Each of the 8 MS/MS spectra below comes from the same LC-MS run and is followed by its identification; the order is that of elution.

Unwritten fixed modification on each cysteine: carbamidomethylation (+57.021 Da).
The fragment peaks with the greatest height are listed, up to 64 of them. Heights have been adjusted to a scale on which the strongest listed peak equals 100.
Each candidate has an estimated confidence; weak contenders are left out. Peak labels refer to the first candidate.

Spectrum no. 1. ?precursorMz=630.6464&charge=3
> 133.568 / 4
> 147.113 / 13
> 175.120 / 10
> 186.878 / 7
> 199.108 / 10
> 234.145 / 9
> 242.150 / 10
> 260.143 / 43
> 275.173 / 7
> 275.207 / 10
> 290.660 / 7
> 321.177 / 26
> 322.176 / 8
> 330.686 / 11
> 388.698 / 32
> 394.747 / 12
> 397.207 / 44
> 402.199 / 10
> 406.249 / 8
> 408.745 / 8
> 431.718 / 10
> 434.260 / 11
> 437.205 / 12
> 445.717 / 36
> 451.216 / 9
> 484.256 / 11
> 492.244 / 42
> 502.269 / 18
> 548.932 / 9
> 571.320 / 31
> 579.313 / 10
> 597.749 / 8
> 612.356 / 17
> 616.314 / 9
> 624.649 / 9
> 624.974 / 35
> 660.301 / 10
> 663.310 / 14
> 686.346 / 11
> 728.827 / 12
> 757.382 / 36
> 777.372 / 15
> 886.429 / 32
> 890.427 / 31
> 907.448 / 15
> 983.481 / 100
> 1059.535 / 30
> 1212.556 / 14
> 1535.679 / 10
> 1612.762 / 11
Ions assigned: 147.113 y1 +K | 234.145 y2 +S | 321.177 y3 +S | 434.260 y4 +L | 571.320 y5 +H | 686.346 y6 +D | 757.382 y7 +A | 886.429 y8 +E | 983.481 y9 +P | 492.244 y9++ | 1212.556 y11 +DN | 777.372 y14++ +NKV | 451.216 b3 +(carb)-RHN | 579.313 b4 +K | 397.207 b6++ +VD | 907.448 b7 +N | 660.301 b11++ | 330.686 b5-H2O++ | 388.698 b6-NH3++ | 890.427 b7-NH3 | 445.717 b7-NH3++ | 624.649 precursor-H2O+++ | 624.974 precursor-NH3+++ | 663.310 int. PEADHL
Putative peptide: (carb)-RHNKVDNPEADHLSSK (99%)
Calculated mass: 1888.9140 Da
Precursor error: +1.8 ppm
Residues whose order the peaks leave open: R1-H2

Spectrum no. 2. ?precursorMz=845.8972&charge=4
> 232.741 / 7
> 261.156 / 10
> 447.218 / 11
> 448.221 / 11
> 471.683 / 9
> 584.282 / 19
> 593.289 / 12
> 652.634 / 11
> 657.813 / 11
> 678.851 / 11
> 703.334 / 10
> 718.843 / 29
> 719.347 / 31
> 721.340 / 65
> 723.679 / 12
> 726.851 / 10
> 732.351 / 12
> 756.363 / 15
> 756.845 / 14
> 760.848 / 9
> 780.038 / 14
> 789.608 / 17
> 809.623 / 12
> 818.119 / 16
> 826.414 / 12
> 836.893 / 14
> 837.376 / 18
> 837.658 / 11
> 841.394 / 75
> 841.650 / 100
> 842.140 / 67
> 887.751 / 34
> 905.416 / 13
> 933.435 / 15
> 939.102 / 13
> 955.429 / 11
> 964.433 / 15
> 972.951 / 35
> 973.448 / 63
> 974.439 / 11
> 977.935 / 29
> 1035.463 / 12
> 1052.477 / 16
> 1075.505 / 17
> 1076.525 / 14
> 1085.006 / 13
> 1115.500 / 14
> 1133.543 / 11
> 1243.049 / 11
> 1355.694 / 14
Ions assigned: 261.156 y2 +NK | 447.218 y4 +GE | 584.282 y5 +H | 721.340 y6 +H | 1115.500 y10 | 718.843 y13++ +LHA | 977.935 y17++ | 1085.006 y19++ +TI | 723.679 y19+++ | 939.102 y25+++ | 905.416 b8 | 1075.505 b10 +GL | 972.951 b17++ | 732.351 b19+++ +LH | 1133.543 b20++ +A | 703.334 y6-H2O | 841.394 precursor-H2O++++ | 841.650 precursor-NH3++++ | 719.347 y13++ M+1 | 973.448 b17++ M+1
Putative peptide: IIDHSHSDGLHTIHEHDLHAAAHN(deam)HHGENK (90%)
Calculated mass: 3379.5579 Da
Precursor error: +0.5 ppm
Residues whose order the peaks leave open: I1-S5, H6-D8, G9-L10, T12-I13, H14-D17, L18-H19, A21-N24, G27-E28, N29-K30

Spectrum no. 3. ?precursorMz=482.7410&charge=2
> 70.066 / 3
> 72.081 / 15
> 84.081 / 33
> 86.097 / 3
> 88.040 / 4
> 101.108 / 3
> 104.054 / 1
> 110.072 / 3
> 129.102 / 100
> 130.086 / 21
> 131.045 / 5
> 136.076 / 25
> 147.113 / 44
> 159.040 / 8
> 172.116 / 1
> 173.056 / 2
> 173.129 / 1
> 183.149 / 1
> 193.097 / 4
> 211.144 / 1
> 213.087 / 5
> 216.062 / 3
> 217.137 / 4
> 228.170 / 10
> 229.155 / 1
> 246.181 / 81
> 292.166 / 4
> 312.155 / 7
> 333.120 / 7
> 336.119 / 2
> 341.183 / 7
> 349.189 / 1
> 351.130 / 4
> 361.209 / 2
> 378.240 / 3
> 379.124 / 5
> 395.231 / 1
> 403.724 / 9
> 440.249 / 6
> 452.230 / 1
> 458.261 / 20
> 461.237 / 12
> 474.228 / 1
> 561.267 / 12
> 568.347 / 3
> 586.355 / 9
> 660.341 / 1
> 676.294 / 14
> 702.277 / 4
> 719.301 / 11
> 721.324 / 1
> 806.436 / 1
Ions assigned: 147.113 y1 +K | 246.181 y2 +V | 361.209 y3 +D | 458.261 y4 +P | 586.355 y5 +K | 806.436 y7 +GY | 403.724 y7++ | 159.040 b1 +(carb)-D | 216.062 b2 +G | 379.124 b3 +Y | 719.301 b6 +KPD | 129.102 y1-H2O | 130.086 y1-NH3 | 228.170 y2-H2O | 229.155 y2-NH3 | 440.249 y4-H2O | 568.347 y5-H2O | 702.277 b6-NH3 | 131.045 a1 | 351.130 a3 | 474.228 precursor-NH3++ | 213.087 int. PD | 292.166 int. YK | 312.155 int. PDV | 341.183 int. KPD | 349.189 int. GYK | 70.066 imm P | 72.081 imm V | 84.081 imm K-NH3 | 88.040 imm D | 101.108 imm K | 136.076 imm Y
Putative peptide: (carb)-DGYKPDVK (99%)
Calculated mass: 963.4662 Da
Precursor error: +1.3 ppm
Residues whose order the peaks leave open: none

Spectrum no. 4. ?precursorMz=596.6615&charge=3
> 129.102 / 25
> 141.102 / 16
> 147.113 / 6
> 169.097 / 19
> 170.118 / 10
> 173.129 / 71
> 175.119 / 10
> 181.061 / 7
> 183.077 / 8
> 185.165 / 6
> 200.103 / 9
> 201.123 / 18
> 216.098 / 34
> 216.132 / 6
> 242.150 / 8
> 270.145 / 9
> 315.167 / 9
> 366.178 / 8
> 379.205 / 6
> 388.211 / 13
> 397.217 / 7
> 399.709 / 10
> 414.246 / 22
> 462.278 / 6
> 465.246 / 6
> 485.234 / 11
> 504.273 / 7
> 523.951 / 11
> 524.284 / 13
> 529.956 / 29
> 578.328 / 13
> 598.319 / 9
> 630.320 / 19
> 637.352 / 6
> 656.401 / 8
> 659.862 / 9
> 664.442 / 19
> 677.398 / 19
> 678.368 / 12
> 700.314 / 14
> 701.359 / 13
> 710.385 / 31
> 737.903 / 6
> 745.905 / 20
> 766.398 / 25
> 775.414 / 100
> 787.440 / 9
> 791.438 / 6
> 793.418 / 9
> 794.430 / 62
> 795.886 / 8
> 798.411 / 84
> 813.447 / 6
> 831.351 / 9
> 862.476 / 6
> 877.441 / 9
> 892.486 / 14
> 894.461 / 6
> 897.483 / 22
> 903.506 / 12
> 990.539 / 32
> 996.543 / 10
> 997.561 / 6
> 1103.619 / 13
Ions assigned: 175.119 y1 +R | 775.414 y7 | 388.211 y7++ | 903.506 y8 +K | 990.539 y9 +S | 1103.619 y10 +L | 659.862 y12++ +SQ | 710.385 y13++ +T | 745.905 y14++ +A | 794.430 y15++ +P | 529.956 y15+++ | 201.123 b2 +TV | 379.205 y7-H2O++ | 996.543 b10-NH3 | 173.129 a2 | 141.102 int. PA-CO | 169.097 int. PA | 216.098 int. SQ | 242.150 int. QL | 270.145 int. PAT | 485.234 int. PATSQ | 598.319 int. PATSQL
Putative peptide: TVPATSQLSKPGTTMLR (99%)
Calculated mass: 1786.9611 Da
Precursor error: +0.9 ppm
Residues whose order the peaks leave open: T1-V2, S6-Q7, P11-L16

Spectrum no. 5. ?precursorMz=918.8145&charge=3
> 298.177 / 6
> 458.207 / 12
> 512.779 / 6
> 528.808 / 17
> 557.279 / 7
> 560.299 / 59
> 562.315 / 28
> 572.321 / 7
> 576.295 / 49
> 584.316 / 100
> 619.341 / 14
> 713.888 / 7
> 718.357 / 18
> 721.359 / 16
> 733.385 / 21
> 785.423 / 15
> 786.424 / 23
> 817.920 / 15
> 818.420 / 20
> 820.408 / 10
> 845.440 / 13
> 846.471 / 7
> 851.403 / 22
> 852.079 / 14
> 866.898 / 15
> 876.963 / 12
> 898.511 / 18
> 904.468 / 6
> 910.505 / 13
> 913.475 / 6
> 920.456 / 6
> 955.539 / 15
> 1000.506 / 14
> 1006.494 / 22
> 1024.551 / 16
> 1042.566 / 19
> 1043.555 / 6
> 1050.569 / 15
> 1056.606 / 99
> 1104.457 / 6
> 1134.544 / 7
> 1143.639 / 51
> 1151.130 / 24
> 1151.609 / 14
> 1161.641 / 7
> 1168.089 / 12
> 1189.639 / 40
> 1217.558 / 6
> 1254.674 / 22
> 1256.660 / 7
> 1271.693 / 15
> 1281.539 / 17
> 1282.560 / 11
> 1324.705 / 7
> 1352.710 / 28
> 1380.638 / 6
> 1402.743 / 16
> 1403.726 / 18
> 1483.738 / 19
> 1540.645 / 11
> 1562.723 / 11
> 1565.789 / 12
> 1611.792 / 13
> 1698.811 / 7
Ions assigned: 619.341 y5 | 733.385 y6 +N | 846.471 y7 +L | 1056.606 y9 +PL | 528.808 y9++ | 1143.639 y10 +S | 572.321 y10++ | 1271.693 y11 +Q | 1402.743 y12 +M | 1565.789 y13 +Y | 785.423 b7 | 898.511 b8 +L | 955.539 b9 +G | 1042.566 b10 +S | 1189.639 b11 +F | 1352.710 b12 +Y | 1483.738 b13 +M | 1611.792 b14 +Q | 1698.811 b15 +S | 1254.674 y11-NH3 | 920.456 y16-NH3++ | 1024.551 b10-H2O | 512.779 b10-H2O++ | 1168.089 b21-NH3++ | 1161.641 a11 | 1324.705 a12 | 298.177 int. SPL
Putative peptide: LRATTQNLGSFYMQSPLLNSEQKK (99%)
Calculated mass: 2753.4170 Da
Precursor error: +1.7 ppm
Residues whose order the peaks leave open: L1-N7, P16-L17, S20-K24

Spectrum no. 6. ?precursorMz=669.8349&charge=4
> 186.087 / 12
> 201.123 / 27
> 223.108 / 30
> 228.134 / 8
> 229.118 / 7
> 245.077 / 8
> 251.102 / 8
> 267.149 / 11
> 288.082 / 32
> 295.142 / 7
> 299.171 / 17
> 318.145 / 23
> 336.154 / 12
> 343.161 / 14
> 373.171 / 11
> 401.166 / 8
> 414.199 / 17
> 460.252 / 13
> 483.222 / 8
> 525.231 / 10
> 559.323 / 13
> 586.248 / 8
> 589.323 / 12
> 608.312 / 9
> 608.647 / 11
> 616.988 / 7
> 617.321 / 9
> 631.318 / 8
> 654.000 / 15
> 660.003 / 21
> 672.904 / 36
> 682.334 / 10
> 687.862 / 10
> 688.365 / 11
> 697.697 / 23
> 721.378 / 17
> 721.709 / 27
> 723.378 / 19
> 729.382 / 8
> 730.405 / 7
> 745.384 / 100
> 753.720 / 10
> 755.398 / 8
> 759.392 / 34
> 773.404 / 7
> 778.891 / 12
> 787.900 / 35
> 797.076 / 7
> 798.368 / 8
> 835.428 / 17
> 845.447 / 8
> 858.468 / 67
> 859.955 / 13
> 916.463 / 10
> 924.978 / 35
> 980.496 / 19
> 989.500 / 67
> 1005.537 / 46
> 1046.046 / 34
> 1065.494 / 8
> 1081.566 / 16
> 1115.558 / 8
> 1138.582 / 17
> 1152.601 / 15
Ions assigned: 672.904 y11++ | 924.978 y15++ | 616.988 y15+++ | 989.500 y16++ +E | 660.003 y16+++ | 1046.046 y17++ +I | 697.697 y17+++ | 1081.566 y18++ +A | 721.378 y18+++ | 1138.582 y19++ +N | 759.392 y19+++ | 797.076 y20+++ +I | 835.428 y21+++ +D | 288.082 b2 +(carb)-ED | 401.166 b3 +I | 586.248 b5 +NA | 916.463 y15-NH3++ | 980.496 y16-H2O++ | 373.171 a3 | 299.171 int. INA | 343.161 int. DIN | 414.199 int. DINA | 617.321 y15+++ M+1 | 721.709 y18+++ M+1
Putative peptide: (carb)-EDINAIEMEEDKRDLISREISK (90%)
Calculated mass: 2675.3072 Da
Precursor error: +1.2 ppm
Residues whose order the peaks leave open: M8-D11, K12-K22

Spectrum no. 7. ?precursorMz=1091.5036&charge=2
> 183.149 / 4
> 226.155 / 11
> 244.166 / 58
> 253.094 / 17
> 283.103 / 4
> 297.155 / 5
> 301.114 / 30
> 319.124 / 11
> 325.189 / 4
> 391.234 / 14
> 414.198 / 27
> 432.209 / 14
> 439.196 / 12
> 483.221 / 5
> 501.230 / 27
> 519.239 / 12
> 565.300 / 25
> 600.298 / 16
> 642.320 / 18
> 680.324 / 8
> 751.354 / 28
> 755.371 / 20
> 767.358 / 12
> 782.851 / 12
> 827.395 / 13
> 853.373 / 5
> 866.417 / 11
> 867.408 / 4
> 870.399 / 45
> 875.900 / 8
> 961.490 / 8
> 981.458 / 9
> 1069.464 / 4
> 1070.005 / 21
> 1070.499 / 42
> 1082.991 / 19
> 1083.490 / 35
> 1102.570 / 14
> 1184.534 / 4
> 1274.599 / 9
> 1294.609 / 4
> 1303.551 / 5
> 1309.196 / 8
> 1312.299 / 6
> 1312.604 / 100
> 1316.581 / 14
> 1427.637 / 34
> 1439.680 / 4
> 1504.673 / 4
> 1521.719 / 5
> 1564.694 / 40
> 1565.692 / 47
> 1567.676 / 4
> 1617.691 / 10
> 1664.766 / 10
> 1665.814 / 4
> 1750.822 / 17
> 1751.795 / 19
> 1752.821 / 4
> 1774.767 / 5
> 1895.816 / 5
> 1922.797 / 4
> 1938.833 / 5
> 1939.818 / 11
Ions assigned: 244.166 y2 +PK | 391.234 y3 +F | 565.300 y5 +SS | 680.324 y6 +D | 767.358 y7 +S | 866.417 y8 +V | 981.458 y9 +D | 1312.604 y12 +PFS | 1427.637 y13 +D | 1564.694 y14 +H | 782.851 y14++ | 875.900 y16++ +SV | 319.124 b3 +(carb)-SST | 432.209 b4 +I | 519.239 b5 +S | 755.371 b7 +VH | 870.399 b8 +D | 1316.581 b12 | 1617.691 b15 +VSD | 1938.833 b18 +SSF | 226.155 y2-H2O | 1294.609 y12-H2O | 301.114 b3-H2O | 414.198 b4-H2O | 501.230 b5-H2O | 600.298 b6-H2O | 1082.991 precursor-NH3++ | 253.094 int. HD | 439.196 int. SVHD | 1083.490 precursor-NH3++ M+1 | 1565.692 y14 M+1
Putative peptide: (carb)-SSTISVHDPFSDVSDSSFPK (99%)
Calculated mass: 2180.9862 Da
Precursor error: +2.9 ppm
Residues whose order the peaks leave open: S1-T3, P9-S11, P19-K20

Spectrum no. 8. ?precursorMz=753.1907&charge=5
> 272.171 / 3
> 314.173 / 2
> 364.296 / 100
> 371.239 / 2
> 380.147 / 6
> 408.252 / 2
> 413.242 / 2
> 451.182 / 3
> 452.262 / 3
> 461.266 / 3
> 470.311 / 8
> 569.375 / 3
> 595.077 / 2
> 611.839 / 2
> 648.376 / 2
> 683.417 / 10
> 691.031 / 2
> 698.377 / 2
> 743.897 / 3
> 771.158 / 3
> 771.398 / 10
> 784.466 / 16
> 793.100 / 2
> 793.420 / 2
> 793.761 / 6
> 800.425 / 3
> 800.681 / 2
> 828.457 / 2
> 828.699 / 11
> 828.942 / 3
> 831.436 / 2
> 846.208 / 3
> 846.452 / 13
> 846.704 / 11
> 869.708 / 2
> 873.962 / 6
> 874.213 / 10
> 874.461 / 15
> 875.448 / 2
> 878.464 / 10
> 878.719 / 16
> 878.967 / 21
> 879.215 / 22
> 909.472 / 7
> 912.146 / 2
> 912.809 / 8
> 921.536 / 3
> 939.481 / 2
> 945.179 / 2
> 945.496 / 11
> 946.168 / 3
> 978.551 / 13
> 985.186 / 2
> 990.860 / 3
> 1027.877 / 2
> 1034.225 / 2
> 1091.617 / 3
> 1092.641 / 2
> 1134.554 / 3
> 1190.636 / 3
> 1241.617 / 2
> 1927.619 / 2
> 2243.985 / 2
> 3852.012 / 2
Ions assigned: 272.171 y2 +PR | 371.239 y3 +V | 470.311 y4 +V | 569.375 y5 +V | 683.417 y6 +N | 784.466 y7 +T | 921.536 y8 +H | 461.266 y8++ | 978.551 y9 +G | 1091.617 y10 +I | 611.839 y11++ +M | 793.100 y21+++ | 831.436 y22+++ +D | 874.461 y23+++ +E | 912.146 y24+++ +I | 945.179 y25+++ +V | 990.860 y26+++ +H | 380.147 b3 +SYE | 451.182 b4 +A | 1134.554 b19++ | 452.262 y8-H2O++ | 314.173 int. EAL | 413.242 int. EALV
Putative peptide: SYEALVQHVIEDHERIGYQVTAMIGHTNVVVPR picked at isotope +1 (90%)
Calculated mass: 3759.9155 Da
Residues whose order the peaks leave open: S1-E3, L5-Q7, H13-Q19, V20-A22, P32-R33

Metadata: The sample originates from Homo sapiens. Experimental condition: strain: U2OS; treatment: hydroxyurea; time: 2 h; extract: His10-SUMO-2 conjugate purification (denaturing). For digestion, trypsin was used. Fragmentation method: HCD.